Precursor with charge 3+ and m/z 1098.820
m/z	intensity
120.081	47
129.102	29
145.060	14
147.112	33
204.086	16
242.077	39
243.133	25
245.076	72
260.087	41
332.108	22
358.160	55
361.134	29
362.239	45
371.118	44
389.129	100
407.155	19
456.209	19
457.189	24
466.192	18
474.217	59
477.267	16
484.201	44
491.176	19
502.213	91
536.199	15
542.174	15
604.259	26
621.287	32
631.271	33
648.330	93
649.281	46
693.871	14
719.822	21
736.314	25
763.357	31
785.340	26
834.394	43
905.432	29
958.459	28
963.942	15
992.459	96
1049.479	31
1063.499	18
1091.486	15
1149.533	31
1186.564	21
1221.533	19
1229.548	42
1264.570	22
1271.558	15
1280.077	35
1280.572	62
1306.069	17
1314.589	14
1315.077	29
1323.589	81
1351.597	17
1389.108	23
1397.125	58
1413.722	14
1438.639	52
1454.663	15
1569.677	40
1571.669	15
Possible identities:
- GSDELFSTC(+57.02)VTNGPFIMSSNSASAAN(+0.98)GNDSKK - almost certain
Molecular formula: C135H212N38O54S2
Share of listed intensity explained: 85%
Measured neutral mass: 3293.438 Da
Peaks accounted for:
* 389.13 = b4
* 992.46 = y10
* 648.33 = y6
* 502.21 = b5
* 1323.59 = y26++
* 245.08 = internal DE
* 1280.57 = y25++ M+1
* 474.22 = a5
* 1397.13 = y27++
* 358.16 = internal DEL
* 1438.64 = y15
* 120.08 = imm(F)
* 649.28 = b6
* 362.24 = y3
* 484.20 = b5-H2O
* 371.12 = b4-H2O
* 834.39 = y8
* 1229.55 = y24++
* 260.09 = b3
* 1569.68 = y16
* 242.08 = b3-H2O
* 1280.08 = y25++
* 631.27 = b6-H2O
* 147.11 = y1
* 621.29 = a6
* 1149.53 = y23++
* 1049.48 = y21++
* 763.36 = y7
* 905.43 = y9
* 1315.08 = y26-NH3++
* 129.10 = y1-H2O
* 361.13 = a4
* 785.34 = y16++
* 736.31 = b7
* 243.13 = internal EL
* 1264.57 = y13
* 332.11 = internal SDE
* 719.82 = y15++
* 1063.50 = y11
* 1351.60 = y14
* 477.27 = y4
* 1271.56 = y25-NH3++
* 1091.49 = y22-NH3++
* 963.94 = y19++
* 145.06 = b2
* 1314.59 = y26-H2O++

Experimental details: The specimen is from Homo sapiens. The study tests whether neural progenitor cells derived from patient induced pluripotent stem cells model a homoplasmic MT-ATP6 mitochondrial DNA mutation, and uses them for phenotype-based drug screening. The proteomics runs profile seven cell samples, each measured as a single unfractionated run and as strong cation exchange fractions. Sample details: method: strong cation exchange fractionation; extract: strong cation exchange peptide fraction; fraction: SCX fraction 3. The digesting enzyme was trypsin. Fragmentation method: HCD.